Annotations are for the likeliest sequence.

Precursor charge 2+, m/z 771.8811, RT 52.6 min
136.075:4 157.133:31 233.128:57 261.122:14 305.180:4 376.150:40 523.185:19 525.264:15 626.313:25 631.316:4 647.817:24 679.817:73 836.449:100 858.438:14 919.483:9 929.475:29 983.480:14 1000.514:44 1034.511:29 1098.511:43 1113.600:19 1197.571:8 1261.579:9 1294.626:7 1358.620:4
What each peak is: y3 +GTK = 305.180, y5 +GY = 525.264, y6 +T = 626.313, y8 +PI = 836.449, y9 +M[Oxidation] = 983.480, y10 +D = 1098.511, y11 +Y = 1261.579, y12 +P = 1358.620, y12(2+) = 679.817, y9-CH4SO = 919.483, y10-CH4SO = 1034.511, y11-CH4SO = 1197.571, y12-CH4SO = 1294.626, y12-CH4SO(2+) = 647.817, a2 = 157.133, internal-PY-CO = 233.128, internal-PY = 261.122, internal-PYD = 376.150, internal-PYDM[Oxidation] = 523.185, immonium Y = 136.075
Peptide call: AIPYDM[Oxidation]PITGYGTK
Estimated confidence: very strong
Formula: C70H107N15O22S
Calculated monoisotopic mass: 1541.7436 Da
Precursor error: +2.6 ppm
Measured neutral mass: 1541.748 Da
Residues whose order the peaks leave open: A1-I2, P7-I8, G10-Y11, G12-K14

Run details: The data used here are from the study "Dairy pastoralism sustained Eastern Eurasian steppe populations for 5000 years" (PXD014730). The protease used was trypsin. Measurements were performed with Q Exactive as the instrument.